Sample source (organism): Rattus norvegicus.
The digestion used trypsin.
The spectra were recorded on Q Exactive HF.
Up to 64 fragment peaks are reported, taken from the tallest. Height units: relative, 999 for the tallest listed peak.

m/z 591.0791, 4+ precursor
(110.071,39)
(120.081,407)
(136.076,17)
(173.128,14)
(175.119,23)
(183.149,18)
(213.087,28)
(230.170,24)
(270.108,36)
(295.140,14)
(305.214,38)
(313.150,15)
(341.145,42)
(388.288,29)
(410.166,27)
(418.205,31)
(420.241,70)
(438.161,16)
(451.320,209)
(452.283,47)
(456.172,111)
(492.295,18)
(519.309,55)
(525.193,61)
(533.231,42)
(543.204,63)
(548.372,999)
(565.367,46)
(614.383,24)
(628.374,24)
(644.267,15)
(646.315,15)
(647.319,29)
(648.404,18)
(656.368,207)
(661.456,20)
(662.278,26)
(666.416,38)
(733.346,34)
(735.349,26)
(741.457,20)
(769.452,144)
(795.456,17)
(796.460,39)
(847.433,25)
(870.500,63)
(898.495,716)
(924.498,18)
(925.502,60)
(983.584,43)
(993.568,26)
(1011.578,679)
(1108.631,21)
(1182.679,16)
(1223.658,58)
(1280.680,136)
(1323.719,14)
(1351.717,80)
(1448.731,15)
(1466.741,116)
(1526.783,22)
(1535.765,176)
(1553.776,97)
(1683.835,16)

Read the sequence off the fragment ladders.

A neutral mass of 2360.287 Da follows from the precursor at m/z 591.0791 with charge 4+.

The y series is read from the C-terminus and starts from water plus a proton (19.018):
y1 451.320: +432.302 = K(+304.21)
y2 548.372: +97.052 = P
y3 661.456: +113.084 = L/I
Step from the last y ion to MH+: 1699.84 = a gap (residues unknown)

b series, read from the N-terminus, starting from a proton (1.007):
b1 420.241: +419.234 = D with the terminal +304.21
b2 519.309: +99.068 = V
b3 656.368: +137.059 = H
b4 769.452: +113.084 = L/I
b5 898.495: +129.043 = E
b6 1011.578: +113.083 = L/I
b7 1108.631: +97.053 = P
b8 1223.658: +115.027 = D
b9 1280.680: +57.022 = G
b10 1351.717: +71.037 = A
b11 1466.741: +115.024 = D
b12 1553.776: +87.035 = S

From b 1553.776, y 661.456 and the neutral mass: 147.07 = F

The matched sequence, (tmtpro)-DVHLEIPDGADSFIPK(tmtpro), has a theoretical mass of 2360.287 Da. Telling L from I takes more than these masses.

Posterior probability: 0.99
Labelled peaks: {"451.320": "y1", "548.372": "y2", "661.456": "y3", "420.241": "b1", "519.309": "b2", "656.368": "b3", "769.452": "b4", "898.495": "b5", "1011.578": "b6", "1108.631": "b7", "1223.658": "b8", "1280.680": "b9", "1351.717": "b10", "1466.741": "b11", "1553.776": "b12", "993.568": "b6-18", "1448.731": "b11-18", "1535.765": "b12-18", "628.374": "a3", "741.457": "a4", "870.500": "a5", "983.584": "a6", "1323.719": "a10", "213.087": "int. PD", "270.108": "int. PDG", "341.145": "int. PDGA", "456.172": "int. PDGAD", "543.204": "int. PDGADS", "110.071": "Imm-H", "120.081": "Imm-F", "305.214": "cleaved tag"}
Probable co-eluting peptide: (tmtpro)-FLTEELSLDQDR, charge 3, m/z 590.65; its peaks: y1 175.119, y3 418.205, y4 533.231, b2 565.367, y5 646.315, b3 666.416, y6 733.346, b4 795.456, b5 924.498